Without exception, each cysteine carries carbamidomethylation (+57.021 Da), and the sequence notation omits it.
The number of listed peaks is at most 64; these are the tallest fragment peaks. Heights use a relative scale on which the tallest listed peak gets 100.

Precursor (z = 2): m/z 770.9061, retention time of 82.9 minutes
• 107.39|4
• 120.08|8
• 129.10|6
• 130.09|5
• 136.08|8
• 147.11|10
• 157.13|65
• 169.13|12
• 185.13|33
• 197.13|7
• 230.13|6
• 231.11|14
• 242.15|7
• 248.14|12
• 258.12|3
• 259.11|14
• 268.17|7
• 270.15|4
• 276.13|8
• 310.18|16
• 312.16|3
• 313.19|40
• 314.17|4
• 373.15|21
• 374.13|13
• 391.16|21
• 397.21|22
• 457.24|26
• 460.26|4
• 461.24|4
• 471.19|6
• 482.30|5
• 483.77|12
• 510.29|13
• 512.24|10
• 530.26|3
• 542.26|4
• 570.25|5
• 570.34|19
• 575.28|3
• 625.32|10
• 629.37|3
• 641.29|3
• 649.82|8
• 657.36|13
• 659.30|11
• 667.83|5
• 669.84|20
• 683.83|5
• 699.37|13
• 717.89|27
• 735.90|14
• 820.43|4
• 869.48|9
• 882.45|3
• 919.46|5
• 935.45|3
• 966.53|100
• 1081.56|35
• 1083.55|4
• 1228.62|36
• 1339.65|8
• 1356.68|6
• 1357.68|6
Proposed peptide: AIQFDPVAEIFYK
Conf.: 99%
Chemical formula: C75H109N15O20; Explained intensity: 72%; Cleavages seen: 9 of 12; From protein: Thioredoxin family protein (PBR_1467, D8DTI3); Protein positions: 120-132; Species: Segatella baroniae; Order not shown by the fragments: A1-I2, V7-A8, E9-I10
Annotated peaks:
- imm F, 120.08
- y1-H2O, 129.10
- y1-NH3, 130.09
- imm Y, 136.08
- y1, 147.11
- a2, 157.13
- internal-PV-CO, 169.13
- b2, 185.13
- internal-PV, 197.13
- internal-IQ, 242.15
- internal-QF-CO, 248.14
- internal-PVA, 268.17
- internal-QF, 276.13
- y2, 310.18
- internal-DPV, 312.16
- b3, 313.19
- internal-AEI, 314.17
- internal-QFD, 391.16
- internal-PVAE, 397.21
- y3, 457.24
- b4, 460.26
- internal-AEIF, 461.24
- y8^2+, 483.77
- internal-PVAEI, 510.29
- b5, 575.28
- internal-PVAEIF, 657.36
- y11-H2O^2+, 669.84
- y5, 699.37
- y7, 869.48
- y8, 966.53
- y9, 1081.56
- y10, 1228.62
- y11-NH3, 1339.65
- y11, 1356.68
- y11 M+1, 1357.68

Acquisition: The sample analysed here came from Segatella baroniae B14. The enzyme used for digestion was trypsin. Which instrument and fragmentation? Q Exactive HF and HCD.